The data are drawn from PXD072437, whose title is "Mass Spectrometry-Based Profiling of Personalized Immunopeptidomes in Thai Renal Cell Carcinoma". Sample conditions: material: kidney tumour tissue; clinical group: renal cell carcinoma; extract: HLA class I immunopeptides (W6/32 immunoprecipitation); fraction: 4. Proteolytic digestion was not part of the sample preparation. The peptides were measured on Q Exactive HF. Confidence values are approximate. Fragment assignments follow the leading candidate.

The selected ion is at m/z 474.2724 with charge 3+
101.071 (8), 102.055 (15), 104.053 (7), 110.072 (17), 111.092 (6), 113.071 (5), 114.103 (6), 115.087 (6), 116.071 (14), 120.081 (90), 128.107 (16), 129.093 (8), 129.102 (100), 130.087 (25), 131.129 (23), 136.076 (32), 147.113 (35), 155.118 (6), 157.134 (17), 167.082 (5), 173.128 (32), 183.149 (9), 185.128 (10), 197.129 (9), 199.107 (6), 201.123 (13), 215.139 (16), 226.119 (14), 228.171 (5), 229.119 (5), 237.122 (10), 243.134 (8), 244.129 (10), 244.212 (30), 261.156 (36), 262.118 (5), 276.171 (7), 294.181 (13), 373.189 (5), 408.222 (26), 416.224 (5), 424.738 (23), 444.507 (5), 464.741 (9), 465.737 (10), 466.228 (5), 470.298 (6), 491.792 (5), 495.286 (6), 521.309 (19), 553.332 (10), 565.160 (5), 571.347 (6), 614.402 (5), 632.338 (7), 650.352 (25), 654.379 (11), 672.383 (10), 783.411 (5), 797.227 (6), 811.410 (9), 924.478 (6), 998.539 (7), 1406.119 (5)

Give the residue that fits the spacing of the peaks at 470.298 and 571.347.
Difference 101.049, in line with threonine (T) (residue mass 101.048).

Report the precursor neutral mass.
1419.795 Da, found by subtracting 1.00728 from the m/z and multiplying the difference by 3.

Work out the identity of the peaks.
y1 +K (147.113) | y2 +N (261.156) | y3 +F (408.222) | y4 +I (521.309) | y5 +E (650.352) | b2 +KV (228.171) | b4 +LE (470.298) | b5 +T (571.347) | y1-H2O (129.102) | y1-NH3 (130.087) | y2-NH3 (244.129) | y5-H2O (632.338) | b5-H2O (553.332) | b6-H2O (654.379) | imm(E) (102.055) | imm(F) (120.081)

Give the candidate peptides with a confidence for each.
KVLETTVEIFNK
Estimated confidence: almost certain, 99%

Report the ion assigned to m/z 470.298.
The peak at m/z 470.298 is b4: the first 4 residues (KVLE), charge 1+.

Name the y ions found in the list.
y1, y2, y3, y4 and y5.